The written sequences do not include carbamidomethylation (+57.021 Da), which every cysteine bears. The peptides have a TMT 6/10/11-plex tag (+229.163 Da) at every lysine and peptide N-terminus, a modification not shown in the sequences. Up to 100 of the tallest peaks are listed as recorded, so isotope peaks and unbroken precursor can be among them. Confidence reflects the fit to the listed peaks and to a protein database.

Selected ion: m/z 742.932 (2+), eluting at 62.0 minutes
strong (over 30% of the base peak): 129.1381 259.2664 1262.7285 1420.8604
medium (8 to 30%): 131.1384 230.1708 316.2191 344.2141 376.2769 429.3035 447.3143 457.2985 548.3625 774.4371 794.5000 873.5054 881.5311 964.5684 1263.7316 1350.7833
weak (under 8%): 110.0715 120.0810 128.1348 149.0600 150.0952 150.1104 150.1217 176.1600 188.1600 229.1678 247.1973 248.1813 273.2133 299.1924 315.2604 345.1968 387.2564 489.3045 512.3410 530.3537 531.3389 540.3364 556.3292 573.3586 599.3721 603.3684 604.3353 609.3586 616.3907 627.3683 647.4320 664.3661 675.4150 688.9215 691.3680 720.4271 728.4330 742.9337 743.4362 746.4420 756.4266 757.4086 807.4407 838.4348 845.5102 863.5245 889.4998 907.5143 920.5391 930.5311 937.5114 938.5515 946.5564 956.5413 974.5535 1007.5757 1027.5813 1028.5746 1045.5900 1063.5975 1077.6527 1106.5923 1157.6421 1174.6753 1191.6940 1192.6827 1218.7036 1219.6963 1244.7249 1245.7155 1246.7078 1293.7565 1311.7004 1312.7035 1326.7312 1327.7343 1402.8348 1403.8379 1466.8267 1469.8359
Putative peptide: NLM[+15.9949]SFVTAK - 0.99
Modifications: oxidation on M3 | Share of listed intensity explained: 44% | Backbone bonds with an ion: 8 of 8 | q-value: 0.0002 | From protein: Aerobic glycerol-3-phosphate dehydrogenase (glpD, P18158) | Species: Bacillus subtilis | Precursor neutral mass: 1483.849 Da
Peak annotations: {"120.0810": "imm F", "128.1348": "tag reporter", "129.1381": "tag reporter", "131.1384": "tag reporter", "230.1708": "intact tag", "316.2191": "a1+", "344.2141": "b1+", "376.2769": "y1+", "429.3035": "a2+", "447.3143": "y2+", "457.2985": "b2+", "530.3537": "y3-H2O+", "531.3389": "y3-NH3+", "540.3364": "b3-CH4SO+", "548.3625": "y3+", "604.3353": "b3+", "627.3683": "b4-CH4SO+", "647.4320": "y4+", "691.3680": "b4+", "742.9337": "parent++", "743.4362": "parent++ isotope", "774.4371": "b5-CH4SO+", "794.5000": "y5+", "838.4348": "b5+", "863.5245": "y6-H2O+", "873.5054": "b6-CH4SO+", "881.5311": "y6+", "937.5114": "b6+", "964.5684": "y7-CH4SO+", "974.5535": "b7-CH4SO+", "1045.5900": "b8-CH4SO+", "1077.6527": "y8-CH4SO+"}

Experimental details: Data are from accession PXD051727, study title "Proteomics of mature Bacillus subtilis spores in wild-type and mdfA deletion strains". The specimen is from Bacillus subtilis PY79. Experimental condition: strain: PY79; material: mature spores; extract: high pH reversed-phase peptide fraction; fraction: 7. The peptides come from proteins digested with trypsin. Acquisition instrument: Orbitrap Fusion.